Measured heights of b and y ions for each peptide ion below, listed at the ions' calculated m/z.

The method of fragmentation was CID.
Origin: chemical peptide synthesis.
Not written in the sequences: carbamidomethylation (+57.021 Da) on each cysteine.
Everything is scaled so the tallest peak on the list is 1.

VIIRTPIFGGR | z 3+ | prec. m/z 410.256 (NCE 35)
213.160|0.090 <b2>
218.619|0.040 <y4²⁺>
289.162|0.030 <y3>
326.244|0.010 <b3>
340.726|0.030 <b6²⁺>
397.268|0.050 <b7²⁺>
436.230|0.100 <y4>
452.262|0.030 <y8²⁺>
470.803|0.020 <b8²⁺>
508.804|1.000 <y9²⁺>
565.346|0.070 <y10²⁺>
793.529|0.020 <b7>

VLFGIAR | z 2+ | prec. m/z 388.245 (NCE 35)
175.119|0.270 <y1>
213.160|0.410 <b2>
246.156|0.030 <y2>
282.169|0.080 <y5²⁺>
338.711|0.010 <y6²⁺>
359.240|0.050 <y3>
360.228|0.180 <b3>
416.262|0.140 <y4>
417.250|0.050 <b4>
530.334|0.040 <b5>
563.330|1.000 <y5>
601.371|0.010 <b6>
676.414|0.020 <y6>

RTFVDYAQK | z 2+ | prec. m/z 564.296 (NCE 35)
258.156|0.090 <b2>
275.171|0.040 <y2>
346.208|0.040 <y3>
391.695|0.020 <b6²⁺>
405.224|0.010 <b3>
427.214|0.050 <b7²⁺>
491.243|0.010 <b8²⁺>
504.293|0.060 <b4>
509.272|0.730 <y4>
619.320|1.000 <b5>
624.299|0.040 <y5>
782.383|0.210 <b6>
853.420|0.330 <b7>
870.436|0.030 <y7>
971.483|0.030 <y8>
981.479|0.320 <b8>

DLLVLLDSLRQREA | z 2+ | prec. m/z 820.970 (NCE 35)
342.202|0.160 <b3>
375.199|0.020 <y3>
430.241|0.540 <y7²⁺>
441.271|0.140 <b4>
487.754|0.020 <y8²⁺>
503.257|0.070 <y4>
554.355|0.100 <b5>
600.838|0.030 <y10²⁺>
650.373|0.050 <y11²⁺>
659.358|0.020 <y5>
667.439|0.050 <b6>
706.915|0.050 <y12²⁺>
711.925|0.190 <b12²⁺>
763.457|1.000 <y13²⁺>
772.442|0.050 <y6>
776.446|0.280 <b13²⁺>
782.466|0.040 <b7>
859.474|0.320 <y7>
869.498|0.020 <b8>
974.501|0.040 <y8>
982.582|0.020 <b9>
1087.585|0.030 <y9>
1138.683|0.070 <b10>
1200.670|0.020 <y10>
1266.742|0.020 <b11>

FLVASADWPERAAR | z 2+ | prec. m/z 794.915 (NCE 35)
261.160|0.080 <b2>
317.193|0.060 <y3>
360.228|0.070 <b3>
431.265|0.060 <b4>
443.238|0.680 <y7²⁺>
473.294|0.100 <y4>
500.752|0.060 <y8²⁺>
518.297|0.040 <b5>
536.270|0.010 <y9²⁺>
579.786|0.030 <y10²⁺>
589.334|0.040 <b6>
602.337|0.010 <y5>
615.305|0.080 <y11²⁺>
664.839|0.080 <y12²⁺>
699.390|0.080 <y6>
704.361|0.220 <b7>
707.859|0.010 <b13²⁺>
721.381|0.060 <y13²⁺>
885.469|1.000 <y7>
890.441|0.040 <b8>
1000.496|0.040 <y8>
1071.533|0.020 <y9>
1116.536|0.020 <b10>
1158.565|0.020 <y10>
1229.602|0.020 <y11>
1272.637|0.030 <b11>
1343.674|0.010 <b12>
1414.711|0.110 <b13>

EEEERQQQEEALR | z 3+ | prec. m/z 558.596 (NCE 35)
175.119|0.110 <y1>
259.092|0.060 <b2>
288.203|0.170 <y2>
309.166|0.030 <y5²⁺>
337.143|0.120 <b5²⁺>
359.240|0.280 <y3>
373.196|0.180 <y6²⁺>
388.135|0.020 <b3>
401.172|0.370 <b6²⁺>
437.225|0.280 <y7²⁺>
465.202|0.480 <b7²⁺>
488.283|0.640 <y4>
501.254|0.230 <y8²⁺>
517.178|0.020 <b4>
529.231|0.590 <b8²⁺>
579.305|0.050 <y9²⁺>
593.752|0.350 <b9²⁺>
617.325|1.000 <y5>
643.826|0.040 <y10²⁺>
658.273|0.310 <b10²⁺>
673.279|0.500 <b5>
693.792|0.430 <b11²⁺>
708.347|0.040 <y11²⁺>
745.384|0.670 <y6>
750.334|0.250 <b12²⁺>
772.869|0.020 <y12²⁺>
801.337|0.410 <b6>
873.442|0.230 <y7>
929.396|0.140 <b7>
1001.501|0.010 <y8>
1057.454|0.030 <b8>

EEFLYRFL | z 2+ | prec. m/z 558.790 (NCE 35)
259.092|0.080 <b2>
279.170|0.150 <y2>
356.213|0.030 <y5²⁺>
406.161|0.060 <b3>
419.708|0.010 <b6²⁺>
429.747|0.140 <y6²⁺>
435.271|0.830 <y3>
493.243|0.400 <b7²⁺>
494.269|0.100 <y7²⁺>
519.245|0.060 <b4>
598.335|1.000 <y4>
682.308|0.030 <b5>
711.419|0.220 <y5>
838.409|0.110 <b6>
858.487|0.190 <y6>
985.478|0.040 <b7>

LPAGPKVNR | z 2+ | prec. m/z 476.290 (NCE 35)
175.119|0.020 <y1>
211.144|0.030 <b2>
282.181|0.020 <b3>
289.162|0.010 <y2>
307.193|0.020 <y5²⁺>
335.703|0.080 <y6²⁺>
339.203|0.020 <b4>
371.222|0.170 <y7²⁺>
388.230|0.030 <y3>
389.235|0.020 <b8²⁺>
419.748|1.000 <y8²⁺>
564.350|0.010 <b6>
613.378|0.100 <y5>
670.399|0.190 <y6>
741.437|0.180 <y7>
777.462|0.020 <b8>
838.489|0.030 <y8>